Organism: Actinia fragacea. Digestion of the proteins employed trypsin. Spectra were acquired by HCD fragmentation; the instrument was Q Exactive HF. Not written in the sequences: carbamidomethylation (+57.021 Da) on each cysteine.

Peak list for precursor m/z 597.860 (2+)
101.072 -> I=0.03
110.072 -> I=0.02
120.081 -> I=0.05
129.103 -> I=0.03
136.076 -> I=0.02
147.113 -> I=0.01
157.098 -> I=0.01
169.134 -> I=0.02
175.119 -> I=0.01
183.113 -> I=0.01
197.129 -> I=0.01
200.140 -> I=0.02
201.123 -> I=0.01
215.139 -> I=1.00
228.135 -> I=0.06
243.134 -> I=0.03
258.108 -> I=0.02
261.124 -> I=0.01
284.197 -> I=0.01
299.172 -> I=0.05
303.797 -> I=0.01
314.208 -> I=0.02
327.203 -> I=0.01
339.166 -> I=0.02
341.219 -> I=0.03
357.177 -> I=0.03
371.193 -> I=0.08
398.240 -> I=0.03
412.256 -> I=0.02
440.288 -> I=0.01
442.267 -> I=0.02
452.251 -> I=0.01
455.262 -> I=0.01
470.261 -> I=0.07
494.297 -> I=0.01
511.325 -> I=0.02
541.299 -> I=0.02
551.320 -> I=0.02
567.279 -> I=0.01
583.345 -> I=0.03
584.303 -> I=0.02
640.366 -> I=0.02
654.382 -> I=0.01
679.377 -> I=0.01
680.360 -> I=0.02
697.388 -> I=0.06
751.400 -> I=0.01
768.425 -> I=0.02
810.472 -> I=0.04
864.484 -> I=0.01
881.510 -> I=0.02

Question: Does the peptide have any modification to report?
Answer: The answer is no.

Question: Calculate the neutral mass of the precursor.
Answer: A neutral mass of 1193.705 Da follows from (m/z − 1.00728) × 2.

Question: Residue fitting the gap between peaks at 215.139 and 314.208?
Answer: The spacing of 99.069 matches valine (V), whose residue mass is 99.068.

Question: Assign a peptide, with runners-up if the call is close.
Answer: QIGISPTAIVPV
Probability correct: 99%

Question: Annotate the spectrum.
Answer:
m/z 101.072: a1
m/z 183.113: int IS-18
m/z 197.129: y2-18
m/z 201.123: int IS
m/z 215.139: y2
m/z 284.197: int IGI
m/z 299.172: b3
m/z 314.208: y3
m/z 357.177: int SPTA
m/z 412.256: b4
m/z 679.377: b7-18
m/z 680.360: b7-17
m/z 697.388: b7
m/z 751.400: b8-17
m/z 768.425: b8
m/z 864.484: b9-17
m/z 881.510: b9

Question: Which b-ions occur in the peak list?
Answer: b3, b4, b7, b8 and b9.

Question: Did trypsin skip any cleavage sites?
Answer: None were missed.

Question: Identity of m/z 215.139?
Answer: The identity of the m/z 215.139 peak is y2: the last 2 residues (PV), charge 1+.

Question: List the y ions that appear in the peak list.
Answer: y2 and y3.